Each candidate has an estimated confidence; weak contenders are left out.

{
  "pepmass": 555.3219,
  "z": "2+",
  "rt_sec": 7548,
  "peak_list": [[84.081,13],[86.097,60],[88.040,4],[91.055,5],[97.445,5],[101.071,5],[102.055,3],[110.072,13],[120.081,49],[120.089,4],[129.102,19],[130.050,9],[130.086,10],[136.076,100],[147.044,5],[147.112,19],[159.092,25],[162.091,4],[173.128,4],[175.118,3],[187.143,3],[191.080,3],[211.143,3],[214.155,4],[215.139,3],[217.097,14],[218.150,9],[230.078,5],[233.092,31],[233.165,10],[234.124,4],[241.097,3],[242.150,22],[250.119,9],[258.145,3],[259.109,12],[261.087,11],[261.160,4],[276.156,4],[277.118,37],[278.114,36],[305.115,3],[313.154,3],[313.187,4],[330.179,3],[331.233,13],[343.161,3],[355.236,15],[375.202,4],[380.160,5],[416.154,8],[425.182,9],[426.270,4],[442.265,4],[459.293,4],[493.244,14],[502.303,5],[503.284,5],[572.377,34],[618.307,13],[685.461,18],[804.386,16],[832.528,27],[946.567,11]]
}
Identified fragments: y1 +K = 147.11, y2 +A = 218.15, y3 +I = 331.23, y4 +Q = 459.29, y5 +L = 572.38, y6 +I = 685.46, y7 +F = 832.53, y8 +N = 946.57, b2 +YN = 278.11, b3 +F = 425.18, y1-H2O = 129.10, y1-NH3 = 130.09, y4-NH3 = 442.27, b2-NH3 = 261.09, a2 = 250.12, int(LQ-CO) = 214.16, int(FI-CO) = 233.17, int(LQ) = 242.15, int(FI) = 261.16, int(QIA) = 313.19, int(ILQ) = 355.24, int(NFI) = 375.20, int(LQIA) = 426.27, int(FILQ) = 502.30, immonium K-NH3 = 84.08, immonium L/I = 86.10, immonium Q = 101.07, immonium F = 120.08, immonium Y = 136.08
Likeliest peptide: YNFILQIAK (prob. 0.99)
Mods: none
Calculated mass: 1108.6281 Da
Explained intensity: 65%
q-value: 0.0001
Observed mass: 1108.629 Da
Residues whose order the peaks leave open: none

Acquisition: The sample was digested using trypsin. Run on Q Exactive Plus.